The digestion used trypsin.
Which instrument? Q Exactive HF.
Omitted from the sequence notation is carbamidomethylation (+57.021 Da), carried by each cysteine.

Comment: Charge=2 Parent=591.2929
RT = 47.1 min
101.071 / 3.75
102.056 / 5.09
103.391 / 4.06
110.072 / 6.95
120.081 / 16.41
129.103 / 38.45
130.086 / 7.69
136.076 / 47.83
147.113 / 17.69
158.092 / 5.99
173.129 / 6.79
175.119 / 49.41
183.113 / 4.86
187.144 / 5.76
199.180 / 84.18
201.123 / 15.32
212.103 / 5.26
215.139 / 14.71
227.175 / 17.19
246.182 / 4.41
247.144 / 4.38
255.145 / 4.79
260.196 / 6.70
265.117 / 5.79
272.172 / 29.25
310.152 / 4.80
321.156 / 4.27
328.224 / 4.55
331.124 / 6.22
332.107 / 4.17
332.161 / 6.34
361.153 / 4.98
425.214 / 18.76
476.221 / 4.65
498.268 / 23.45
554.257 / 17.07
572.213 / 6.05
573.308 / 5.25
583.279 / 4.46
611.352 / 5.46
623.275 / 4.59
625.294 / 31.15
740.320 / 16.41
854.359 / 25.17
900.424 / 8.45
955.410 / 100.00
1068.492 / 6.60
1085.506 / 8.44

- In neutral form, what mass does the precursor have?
  It comes to 1180.571 Da, via (m/z − 1.00728) × 2.

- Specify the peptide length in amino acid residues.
  Length: 10 residues.

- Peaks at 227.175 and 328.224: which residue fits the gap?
  Measured gap 101.049 versus residue mass 101.048: a match to threonine (T).

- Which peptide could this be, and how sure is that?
  LITNDAESYR (99%)

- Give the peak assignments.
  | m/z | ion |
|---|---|
| 102.056 | imm(E) |
| 136.076 | imm(Y) |
| 158.092 | y1-NH3 |
| 175.119 | y1 |
| 187.144 | int IT-CO |
| 199.180 | a2 |
| 215.139 | int IT |
| 227.175 | b2 |
| 321.156 | y2-NH3 |
| 328.224 | b3 |
| 331.124 | int TND |
| 425.214 | y3 |
| 554.257 | y4 |
| 625.294 | y5 |
| 740.320 | y6 |
| 854.359 | y7 |
| 955.410 | y8 |
| 1068.492 | y9 |

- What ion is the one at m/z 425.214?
  The m/z 425.214 peak is y3, meaning the last 3 residues (SYR), charge 1+.

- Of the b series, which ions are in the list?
  b2 and b3.

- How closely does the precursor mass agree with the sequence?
  By calculation the m/z is 591.2935, which means an error of -1.0 ppm.